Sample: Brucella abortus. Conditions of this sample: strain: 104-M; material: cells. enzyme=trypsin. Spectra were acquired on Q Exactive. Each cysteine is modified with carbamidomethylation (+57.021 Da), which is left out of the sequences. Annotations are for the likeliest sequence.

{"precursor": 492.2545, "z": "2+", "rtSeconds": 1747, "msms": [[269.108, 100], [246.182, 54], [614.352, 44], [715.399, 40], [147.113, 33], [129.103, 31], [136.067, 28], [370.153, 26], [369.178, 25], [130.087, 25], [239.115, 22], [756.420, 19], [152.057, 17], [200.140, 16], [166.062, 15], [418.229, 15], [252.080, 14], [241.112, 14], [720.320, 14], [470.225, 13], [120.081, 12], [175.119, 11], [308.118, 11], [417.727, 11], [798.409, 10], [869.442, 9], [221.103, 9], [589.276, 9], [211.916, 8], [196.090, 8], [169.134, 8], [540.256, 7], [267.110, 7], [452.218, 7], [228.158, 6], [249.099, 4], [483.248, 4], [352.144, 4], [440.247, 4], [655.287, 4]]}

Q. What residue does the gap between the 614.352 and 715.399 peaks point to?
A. For a gap of 101.047, the match is threonine (T), with residue mass 101.048.

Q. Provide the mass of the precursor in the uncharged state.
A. 982.494 Da = 2 × (m/z − 1.00728).

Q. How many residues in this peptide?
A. 9 residues.

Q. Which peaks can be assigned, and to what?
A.
- y1-H2O, 129.103
- y1-NH3, 130.087
- y1, 147.113
- int HT-H2O, 221.103
- int HT, 239.115
- a2, 241.112
- y2, 246.182
- b2, 269.108
- b3-H2O, 352.144
- int PVGD, 369.178
- b3, 370.153
- y8-H2O++, 417.727
- y4, 418.229
- prec-H2O++, 483.248
- y6, 614.352
- y7, 715.399
- b7-H2O, 720.320

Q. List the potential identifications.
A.
  MHTPVGDVK, 99%

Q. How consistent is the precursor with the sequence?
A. The calculated value is m/z 492.2526, and the resulting error is +3.9 ppm.

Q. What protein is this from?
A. GDP-perosamine synthase (BruAb1_0544, Q57EK4), residues 268 to 276.